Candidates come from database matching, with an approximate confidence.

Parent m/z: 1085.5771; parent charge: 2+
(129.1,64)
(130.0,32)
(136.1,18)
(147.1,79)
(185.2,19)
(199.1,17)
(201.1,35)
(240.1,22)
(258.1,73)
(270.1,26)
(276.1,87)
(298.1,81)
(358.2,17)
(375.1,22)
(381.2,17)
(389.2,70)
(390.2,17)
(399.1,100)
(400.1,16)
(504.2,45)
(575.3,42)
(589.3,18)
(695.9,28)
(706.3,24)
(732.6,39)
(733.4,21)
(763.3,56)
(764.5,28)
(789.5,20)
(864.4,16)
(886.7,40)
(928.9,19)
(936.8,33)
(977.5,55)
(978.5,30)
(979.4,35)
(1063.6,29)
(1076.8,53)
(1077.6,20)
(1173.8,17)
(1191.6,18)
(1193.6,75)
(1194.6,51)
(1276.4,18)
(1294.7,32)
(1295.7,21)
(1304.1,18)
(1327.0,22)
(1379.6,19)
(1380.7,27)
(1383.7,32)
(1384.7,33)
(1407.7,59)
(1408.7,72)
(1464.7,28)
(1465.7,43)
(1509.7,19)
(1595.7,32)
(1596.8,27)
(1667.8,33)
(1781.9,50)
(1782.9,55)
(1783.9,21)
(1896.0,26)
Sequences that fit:
1) (fo)-GLVTPVLRDVDTLGMADIEK (likely)
Fragment assignments: 147.1: y1 +K | 276.1: y2 +E | 389.2: y3 +I | 504.2: y4 +D | 575.3: y5 +A | 706.3: y6 +M | 763.3: y7 +G | 977.5: y9 +TL | 1191.6: y11 +VD | 886.7: y16++ | 936.8: y17++ +T | 199.1: b2 +(fo)-GL | 298.1: b3 +V | 399.1: b4 +T | 864.4: b8 | 979.4: b9 +D | 1193.6: b11 +VD | 1294.7: b12 +T | 1407.7: b13 +L | 1464.7: b14 +G | 1595.7: b15 +M | 1781.9: b17 +AD | 129.1: y1-H2O | 258.1: y2-H2O | 381.2: b4-H2O | 789.5: b15-H2O++ | 270.1: a3 | 1076.8: p-H2O++ | 390.2: y3 iso1 | 400.1: b4 iso1 | 764.5: y7 iso1 | 978.5: y9 iso1 | 1194.6: b11 iso1 | 1295.7: b12 iso1 | 1596.8: b15 iso1 | 1782.9: b17 iso1

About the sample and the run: The digest was prepared with trypsin. MS instrument: Orbitrap Fusion | fragmentation: HCD. MS2 resolution: low (0.5 m/z tolerance).